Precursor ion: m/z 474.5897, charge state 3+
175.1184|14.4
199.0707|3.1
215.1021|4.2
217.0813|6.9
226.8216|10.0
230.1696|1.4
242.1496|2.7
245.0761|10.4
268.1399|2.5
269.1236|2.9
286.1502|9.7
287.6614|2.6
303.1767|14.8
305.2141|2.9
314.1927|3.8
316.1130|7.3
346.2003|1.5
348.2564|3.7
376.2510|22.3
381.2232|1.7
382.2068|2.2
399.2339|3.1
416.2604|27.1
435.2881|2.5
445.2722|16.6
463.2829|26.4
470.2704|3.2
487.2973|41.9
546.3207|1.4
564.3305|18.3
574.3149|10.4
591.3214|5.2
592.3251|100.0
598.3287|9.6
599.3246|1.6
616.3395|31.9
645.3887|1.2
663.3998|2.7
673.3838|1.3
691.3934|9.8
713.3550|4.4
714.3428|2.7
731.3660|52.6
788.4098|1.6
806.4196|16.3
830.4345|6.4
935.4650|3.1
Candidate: (tmtpro)-ASEVDEALQR
Conf.: high, 99%
PTMs: a TMTpro tag on the N-terminus | Calculated monoisotopic mass: 1420.7483 Da | Error: -0.7 ppm | Share of listed intensity explained: 93% | Bonds covered: 9 of 9 | Neutral mass: 1420.747 Da
Labelled peaks: y1 175.1184 | internal-SE-H2O 199.0707 | internal-VD 215.1021 | internal-SE 217.0813 | internal-LQ 242.1496 | internal-DE 245.0761 | y2-NH3 286.1502 | y2 303.1767 | tag ion 305.2141 | internal-DEA 316.1130 | a1 348.2564 | b1 376.2510 | y3-NH3 399.2339 | y3 416.2604 | a2 435.2881 | b2-H2O 445.2722 | b2 463.2829 | y4-NH3 470.2704 | y4 487.2973 | a3 564.3305 | b3-H2O 574.3149 | b3 592.3251 | y5-H2O 598.3287 | y5 616.3395 | a4 663.3998 | b4-H2O 673.3838 | b4 691.3934 | y6-H2O 713.3550 | y6-NH3 714.3428 | y6 731.3660 | b5-H2O 788.4098 | b5 806.4196 | y7 830.4345 | b6 935.4650

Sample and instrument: The proteins had been digested by trypsin. Mass spectrometer: Orbitrap Fusion Lumos.